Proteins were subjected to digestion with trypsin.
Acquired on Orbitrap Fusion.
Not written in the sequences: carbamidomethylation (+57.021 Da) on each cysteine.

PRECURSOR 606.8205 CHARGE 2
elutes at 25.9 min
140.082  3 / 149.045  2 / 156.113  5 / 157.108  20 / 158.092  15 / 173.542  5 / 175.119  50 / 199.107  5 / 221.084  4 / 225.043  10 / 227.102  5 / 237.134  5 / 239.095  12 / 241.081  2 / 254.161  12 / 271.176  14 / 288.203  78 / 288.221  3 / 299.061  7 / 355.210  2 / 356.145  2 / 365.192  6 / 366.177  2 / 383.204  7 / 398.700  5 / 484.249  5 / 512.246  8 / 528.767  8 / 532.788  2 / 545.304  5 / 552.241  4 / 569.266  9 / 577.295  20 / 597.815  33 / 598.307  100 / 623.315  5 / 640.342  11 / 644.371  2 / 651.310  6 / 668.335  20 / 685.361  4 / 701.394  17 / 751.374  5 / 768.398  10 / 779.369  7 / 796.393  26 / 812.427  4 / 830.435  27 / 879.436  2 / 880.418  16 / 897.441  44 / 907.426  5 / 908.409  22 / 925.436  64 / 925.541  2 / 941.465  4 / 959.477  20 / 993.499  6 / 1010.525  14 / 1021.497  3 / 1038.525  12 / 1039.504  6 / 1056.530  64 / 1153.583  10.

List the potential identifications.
{"RPEEGVQELR": "confident"}

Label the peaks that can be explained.
598.307 parent-NH3++, 288.203 y2+, 1056.530 y9+, 925.436 b8+, 175.119 y1+, 897.441 a8+, 597.815 parent-H2O++, 830.435 y7+, 796.393 b7+, 908.409 b8-NH3+, 157.108 y1-H2O+, 959.477 y8+, 668.335 b6+, 701.394 y6+, 158.092 y1-NH3+, 271.176 y2-NH3+, 1010.525 a9+, 1038.525 b9+, 254.161 b2+, 640.342 a6+, 768.398 a7+, 569.266 b5+, 528.767 y9++, 512.246 b4+, 779.369 b7-NH3+, 383.204 b3+, 651.310 b6-NH3+, 365.192 b3-H2O+, 1039.504 y9-NH3+, 907.426 b8-H2O+, 545.304 y4+, 199.107 int(PE-CO), 237.134 b2-NH3+, 227.102 int(PE), 484.249 a4+, 398.700 b7++, 552.241 b5-NH3+, 941.465 y8-H2O+, 812.427 y7-H2O+, 1021.497 b9-NH3+, 356.145 int(PEE), 644.371 y5+, 366.177 b3-NH3+, 355.210 a3+

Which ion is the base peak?
You are looking at parent-NH3++ at m/z 598.307, which corresponds to the whole peptide after loss of ammonia.